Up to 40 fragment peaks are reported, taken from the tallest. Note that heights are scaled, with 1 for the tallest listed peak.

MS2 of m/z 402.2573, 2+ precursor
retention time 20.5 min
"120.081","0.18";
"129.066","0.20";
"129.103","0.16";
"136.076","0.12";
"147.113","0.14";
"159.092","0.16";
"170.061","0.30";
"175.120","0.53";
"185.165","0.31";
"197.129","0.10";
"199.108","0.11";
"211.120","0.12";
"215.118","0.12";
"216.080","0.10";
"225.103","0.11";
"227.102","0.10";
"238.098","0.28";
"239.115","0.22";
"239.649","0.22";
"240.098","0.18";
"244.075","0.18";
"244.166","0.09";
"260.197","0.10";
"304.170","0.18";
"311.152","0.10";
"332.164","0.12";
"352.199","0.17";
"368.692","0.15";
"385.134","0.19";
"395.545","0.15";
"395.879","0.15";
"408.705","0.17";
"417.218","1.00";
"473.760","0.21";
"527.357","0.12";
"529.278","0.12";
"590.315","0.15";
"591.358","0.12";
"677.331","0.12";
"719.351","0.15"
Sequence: LVM(+15.99)AIIK 0.90
Modifications: oxidation on M3 | Molecular formula: C37H70N8O9S | Error: +1.7 ppm | Explained intensity: 13% | Bond coverage: 3 of 6 | Measured neutral mass: 802.500 Da
Assigned peaks: 129.103: y1-H2O, 147.113: y1, 185.165: a2, 260.197: y2, 527.357: y5-CH4SO, 591.358: y5

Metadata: Peptides were produced with trypsin as the protease. These are HCD spectra acquired on Orbitrap Fusion Lumos.